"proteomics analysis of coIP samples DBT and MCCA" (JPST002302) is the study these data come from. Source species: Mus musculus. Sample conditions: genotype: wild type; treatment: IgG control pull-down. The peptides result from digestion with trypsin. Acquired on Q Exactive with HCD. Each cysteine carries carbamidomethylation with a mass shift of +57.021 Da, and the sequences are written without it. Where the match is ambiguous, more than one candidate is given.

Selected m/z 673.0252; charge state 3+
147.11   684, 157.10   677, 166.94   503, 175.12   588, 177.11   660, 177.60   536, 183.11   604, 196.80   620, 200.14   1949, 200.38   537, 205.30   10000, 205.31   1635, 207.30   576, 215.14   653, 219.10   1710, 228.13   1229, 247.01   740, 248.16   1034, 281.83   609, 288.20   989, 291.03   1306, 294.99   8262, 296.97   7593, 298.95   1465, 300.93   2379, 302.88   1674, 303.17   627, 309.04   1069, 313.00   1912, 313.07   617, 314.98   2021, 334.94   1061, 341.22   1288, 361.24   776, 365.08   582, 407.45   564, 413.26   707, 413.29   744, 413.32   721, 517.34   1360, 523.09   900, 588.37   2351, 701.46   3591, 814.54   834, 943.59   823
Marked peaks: 147.11 y1 +K, 248.16 y2 +T, 361.24 y3 +L, 517.34 y4 +K[+27.9949], 588.37 y5 +A, 701.46 y6 +I, 814.54 y7 +I, 943.59 y8 +E, 228.13 b2 +NL, 200.14 a2, 341.22 internal IAK[+27.9949]
Likeliest peptide: NLTEEMAGLDEIIAK[+27.9949]LTK [good]
Mods: formylation on K15; Calculated monoisotopic mass: 2016.0449 Da; From protein: Myosin-6 (Myh6, Q02566); Species: Mus musculus; Precursor neutral mass: 2016.054 Da; Order taken from the database: N1-L2, T3-D10